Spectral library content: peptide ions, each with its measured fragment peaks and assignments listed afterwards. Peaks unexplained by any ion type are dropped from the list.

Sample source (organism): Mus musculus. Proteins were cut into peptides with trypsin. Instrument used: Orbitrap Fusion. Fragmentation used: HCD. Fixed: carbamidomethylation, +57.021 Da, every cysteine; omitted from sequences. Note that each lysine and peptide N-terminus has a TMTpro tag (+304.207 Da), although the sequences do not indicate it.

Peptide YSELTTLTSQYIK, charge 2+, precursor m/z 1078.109
mz[136.076]=142 [immonium Y];mz[305.215]=320 [whole tag];mz[440.284]=169 [a1+]
mz[451.322]=1000 [y1+];mz[468.279]=416 [b1+];mz[555.313]=158 [b2+]
mz[564.407]=326 [y2+];mz[684.354]=317 [b3+];mz[727.468]=288 [y3+]
mz[797.438]=233 [b4+];mz[898.486]=249 [b5+];mz[942.568]=202 [y5+]
mz[981.530]=290 [b6-H2O+];mz[999.536]=231 [b6+];mz[1043.607]=178 [y6+]
mz[1069.604]=166 [parent-NH3++];mz[1112.622]=170 [b7+];mz[1213.667]=157 [b8+]
mz[1257.738]=178 [y8+];mz[1591.833]=200 [b11+]
Chance of being right: 99%